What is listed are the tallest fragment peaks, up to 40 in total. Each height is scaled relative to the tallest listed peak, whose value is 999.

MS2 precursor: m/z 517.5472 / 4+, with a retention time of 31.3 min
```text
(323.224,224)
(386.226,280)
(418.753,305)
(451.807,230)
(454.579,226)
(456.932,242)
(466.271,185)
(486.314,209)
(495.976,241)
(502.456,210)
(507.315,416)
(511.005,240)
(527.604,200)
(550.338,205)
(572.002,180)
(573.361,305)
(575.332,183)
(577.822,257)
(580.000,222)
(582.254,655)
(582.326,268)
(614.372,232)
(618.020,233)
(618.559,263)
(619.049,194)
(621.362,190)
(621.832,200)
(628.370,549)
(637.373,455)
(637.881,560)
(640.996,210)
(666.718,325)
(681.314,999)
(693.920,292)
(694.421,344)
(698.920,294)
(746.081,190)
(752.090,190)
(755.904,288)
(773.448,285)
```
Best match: APNSPDVLEIEFKKGVPVK (60%)
Neutral mass: 2066.160 Da
Interpreted peaks: 495.976 = y13+++, 507.315 = y9-H2O++, 582.254 = b6, 628.370 = y11-H2O++, 637.373 = y11++, 681.314 = b7, 693.920 = y12++, 694.421 = y12++ M+1

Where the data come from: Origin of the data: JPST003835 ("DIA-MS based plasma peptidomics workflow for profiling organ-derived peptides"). The sample was taken from Mus musculus. The spectra come from peptides that were not subjected to protease digestion. The mass spectrometer used for acquisition was timsTOF HT.